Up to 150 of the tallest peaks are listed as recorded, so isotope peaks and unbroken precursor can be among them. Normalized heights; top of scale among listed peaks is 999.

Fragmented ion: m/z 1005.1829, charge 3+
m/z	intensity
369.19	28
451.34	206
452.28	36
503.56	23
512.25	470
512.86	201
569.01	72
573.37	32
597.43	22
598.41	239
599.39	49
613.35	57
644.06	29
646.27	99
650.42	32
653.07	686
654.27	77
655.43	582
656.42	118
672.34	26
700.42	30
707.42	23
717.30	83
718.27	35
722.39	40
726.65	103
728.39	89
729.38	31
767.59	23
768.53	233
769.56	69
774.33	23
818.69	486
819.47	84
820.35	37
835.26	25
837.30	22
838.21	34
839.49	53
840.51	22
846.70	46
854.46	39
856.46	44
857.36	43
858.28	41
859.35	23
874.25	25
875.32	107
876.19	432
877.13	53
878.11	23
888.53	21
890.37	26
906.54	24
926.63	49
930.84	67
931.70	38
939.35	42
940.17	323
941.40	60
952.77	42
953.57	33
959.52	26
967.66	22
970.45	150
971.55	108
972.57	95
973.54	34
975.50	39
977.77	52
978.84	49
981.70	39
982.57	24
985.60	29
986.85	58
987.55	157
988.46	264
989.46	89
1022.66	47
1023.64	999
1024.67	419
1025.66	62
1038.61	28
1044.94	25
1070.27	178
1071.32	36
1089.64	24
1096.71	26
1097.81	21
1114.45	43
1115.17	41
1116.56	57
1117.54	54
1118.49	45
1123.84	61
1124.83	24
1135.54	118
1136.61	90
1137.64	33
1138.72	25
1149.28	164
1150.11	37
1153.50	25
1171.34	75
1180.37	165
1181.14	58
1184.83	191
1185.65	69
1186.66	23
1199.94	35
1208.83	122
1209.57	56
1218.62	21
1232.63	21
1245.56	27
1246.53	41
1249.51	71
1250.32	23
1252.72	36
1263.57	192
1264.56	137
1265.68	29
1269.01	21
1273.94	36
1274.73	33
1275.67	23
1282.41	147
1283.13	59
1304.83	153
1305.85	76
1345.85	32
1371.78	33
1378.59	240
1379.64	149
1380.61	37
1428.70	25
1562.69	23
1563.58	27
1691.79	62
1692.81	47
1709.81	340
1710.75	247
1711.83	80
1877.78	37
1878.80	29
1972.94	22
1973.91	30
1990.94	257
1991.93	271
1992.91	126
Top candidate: NEC[Carbamidomethyl]LEAGTLFQDPSFPAIPSALGFK[TMTpro]
Probability correct: 0.99
Next best: none
Modified residues: carbamidomethylation on C3 and a TMTpro tag on K25 | Elemental formula: C131[13C]7H210N30[15N]2O41S | Calculated monoisotopic mass: 3012.5227 Da | Precursor mass error: +1.4 ppm | Bond coverage: 18 of 24 | Precursor neutral mass: 3012.527 Da
Assigned peaks: 451.34 is y1; 598.41 is y2; 655.43 is y3; 768.53 is y4; 839.49 is y5; 926.63 is y6; 1023.64 is y7; 512.25 is y7²⁺; 1304.83 is y10; 653.07 is y10²⁺; 726.65 is y11²⁺; 818.69 is y13²⁺; 876.19 is y14²⁺; 940.17 is y15²⁺; 1070.27 is y17²⁺; 1149.28 is y19²⁺; 1184.83 is y20²⁺; 646.27 is b5; 717.30 is b6; 774.33 is b7; 875.32 is b8; 988.46 is b9; 1135.54 is b10; 1263.57 is b11; 1378.59 is b12; 1562.69 is b14; 1709.81 is b15; 1877.78 is b17; 1990.94 is b18; 1180.37 is b22²⁺; 1208.83 is b23²⁺; 1282.41 is b24²⁺; 970.45 is b9-H2O; 1245.56 is b11-H2O; 1246.53 is b11-NH3; 1691.79 is b15-H2O; 1972.94 is b18-H2O; 452.28 is y1 M+1; 599.39 is y2 M+1; 656.42 is y3 M+1; 718.27 is b6 M+1; 769.56 is y4 M+1; 840.51 is y5 M+1; 971.55 is b9-H2O M+1; 989.46 is b9 M+1; 1024.67 is y7 M+1; 1136.61 is b10 M+1; 1264.56 is b11 M+1; 1379.64 is b12 M+1; 1563.58 is b14 M+1; 1692.81 is b15-H2O M+1; 1710.75 is b15 M+1; 1878.80 is b17 M+1; 1991.93 is b18 M+1

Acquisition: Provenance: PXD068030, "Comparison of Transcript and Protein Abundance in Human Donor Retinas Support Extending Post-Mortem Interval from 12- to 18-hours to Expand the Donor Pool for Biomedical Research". The material is from Homo sapiens. Conditions of this sample: material: retina (macular punch inferior to fovea); mixed in multiplex: post-mortem interval 12 h and 18 h, 7 donors; fraction: high pH fraction 29% acetonitrile. Proteolysis was carried out with trypsin. Setup: Orbitrap Eclipse, CID. Expect fragment mass errors of up to 0.5 m/z.